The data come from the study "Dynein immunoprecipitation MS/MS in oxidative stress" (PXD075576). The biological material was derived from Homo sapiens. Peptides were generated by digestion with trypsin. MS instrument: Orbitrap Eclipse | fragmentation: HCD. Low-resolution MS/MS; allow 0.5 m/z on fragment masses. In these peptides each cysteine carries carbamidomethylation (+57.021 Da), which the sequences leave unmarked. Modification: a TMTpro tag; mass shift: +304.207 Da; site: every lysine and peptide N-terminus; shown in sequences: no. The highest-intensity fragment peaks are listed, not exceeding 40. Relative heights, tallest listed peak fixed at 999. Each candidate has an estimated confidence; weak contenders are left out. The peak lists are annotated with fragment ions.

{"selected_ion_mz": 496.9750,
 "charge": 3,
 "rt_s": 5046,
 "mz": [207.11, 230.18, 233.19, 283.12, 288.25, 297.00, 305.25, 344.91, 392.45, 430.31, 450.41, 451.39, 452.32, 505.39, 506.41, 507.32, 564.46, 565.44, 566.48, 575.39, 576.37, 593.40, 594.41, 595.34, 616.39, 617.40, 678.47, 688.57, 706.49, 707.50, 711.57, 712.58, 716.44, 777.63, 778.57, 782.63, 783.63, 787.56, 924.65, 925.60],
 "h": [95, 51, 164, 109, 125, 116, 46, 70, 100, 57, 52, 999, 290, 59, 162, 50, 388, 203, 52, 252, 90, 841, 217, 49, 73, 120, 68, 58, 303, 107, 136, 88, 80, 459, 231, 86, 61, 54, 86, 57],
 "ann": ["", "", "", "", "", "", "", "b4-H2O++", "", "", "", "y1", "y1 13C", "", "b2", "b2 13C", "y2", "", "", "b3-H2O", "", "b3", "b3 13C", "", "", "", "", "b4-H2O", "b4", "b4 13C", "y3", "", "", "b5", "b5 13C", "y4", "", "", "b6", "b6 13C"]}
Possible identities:
  SNSLAFIK picked at isotope +1 (probable)
  LM(ox)NVFLK (unlikely)
Modified residues: only the fixed ones
Measured neutral mass: 1487.903 Da (M+1 peak)